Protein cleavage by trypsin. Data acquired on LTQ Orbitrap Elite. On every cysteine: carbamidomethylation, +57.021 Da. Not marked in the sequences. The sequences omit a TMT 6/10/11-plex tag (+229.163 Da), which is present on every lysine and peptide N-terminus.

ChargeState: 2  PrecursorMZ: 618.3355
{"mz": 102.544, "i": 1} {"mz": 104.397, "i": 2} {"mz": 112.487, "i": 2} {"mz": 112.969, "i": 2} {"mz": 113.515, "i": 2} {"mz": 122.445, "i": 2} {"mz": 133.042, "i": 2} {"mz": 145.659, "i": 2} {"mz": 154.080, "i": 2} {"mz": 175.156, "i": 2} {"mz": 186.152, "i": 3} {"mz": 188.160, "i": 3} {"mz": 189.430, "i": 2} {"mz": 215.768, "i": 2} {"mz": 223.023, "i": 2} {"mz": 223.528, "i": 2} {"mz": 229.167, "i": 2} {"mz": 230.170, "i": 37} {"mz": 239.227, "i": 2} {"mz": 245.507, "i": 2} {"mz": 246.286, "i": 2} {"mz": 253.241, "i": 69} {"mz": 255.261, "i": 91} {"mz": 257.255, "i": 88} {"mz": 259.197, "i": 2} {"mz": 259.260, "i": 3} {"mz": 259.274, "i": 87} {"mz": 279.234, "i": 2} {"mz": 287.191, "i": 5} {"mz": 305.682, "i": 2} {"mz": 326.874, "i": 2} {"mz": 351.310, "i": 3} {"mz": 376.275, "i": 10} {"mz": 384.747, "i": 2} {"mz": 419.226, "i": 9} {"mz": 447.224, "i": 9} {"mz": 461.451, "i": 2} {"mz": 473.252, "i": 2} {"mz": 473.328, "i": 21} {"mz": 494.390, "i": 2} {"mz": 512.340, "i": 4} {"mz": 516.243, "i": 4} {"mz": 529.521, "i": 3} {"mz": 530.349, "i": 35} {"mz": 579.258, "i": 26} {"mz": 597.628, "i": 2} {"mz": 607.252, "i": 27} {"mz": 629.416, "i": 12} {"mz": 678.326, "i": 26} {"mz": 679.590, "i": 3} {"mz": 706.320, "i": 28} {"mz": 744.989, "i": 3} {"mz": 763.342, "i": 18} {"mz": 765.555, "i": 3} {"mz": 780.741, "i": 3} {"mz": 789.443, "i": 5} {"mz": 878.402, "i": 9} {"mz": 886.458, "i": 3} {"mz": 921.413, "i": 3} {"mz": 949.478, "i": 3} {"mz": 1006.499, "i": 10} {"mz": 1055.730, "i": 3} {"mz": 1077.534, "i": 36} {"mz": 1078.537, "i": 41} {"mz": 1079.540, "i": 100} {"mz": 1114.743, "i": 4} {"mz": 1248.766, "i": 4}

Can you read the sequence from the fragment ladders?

For precursor m/z 618.3355 and charge 2+: neutral mass 1234.656 Da.

The y-ion series, read from the C-terminus, with a start of 19.018 (water plus a proton):
y1 376.275: +357.257 = K(+229.16)
y2 473.328: +97.053 = P
y3 530.349: +57.021 = G
y4 629.416: +99.067 = V
y5 789.443: +160.027 = C(+57.02)
y6 949.478: +160.035 = C(+57.02)
Mass difference, last y ion to MH+: 286.19 = G with the terminal +229.16

With a proton (1.007) as the starting point, the b ladder from the N-terminus reads:
b1 287.191: +286.184 = G with the terminal +229.16
b2 447.224: +160.033 = C(+57.02)
b3 607.252: +160.028 = C(+57.02)
b4 706.320: +99.068 = V
b5 763.342: +57.022 = G
From the last b ion up to MH+ less water: 454.31 = a gap, perhaps K(+229.16) + P

Answer: the peptide is GCCVGPK, with calculated mass 1234.657 Da.

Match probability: 0.99
Fragment annotation: y1 = 376.275, y2 = 473.328, y3 = 530.349, y4 = 629.416, y5 = 789.443, y6 = 949.478, b1 = 287.191, b2 = 447.224, b3 = 607.252, b4 = 706.320, b5 = 763.342, y3-H2O = 512.340, a1 = 259.197, a2 = 419.226, a3 = 579.258, a4 = 678.326, immonium C(cam) = 133.042, tag ion = 230.170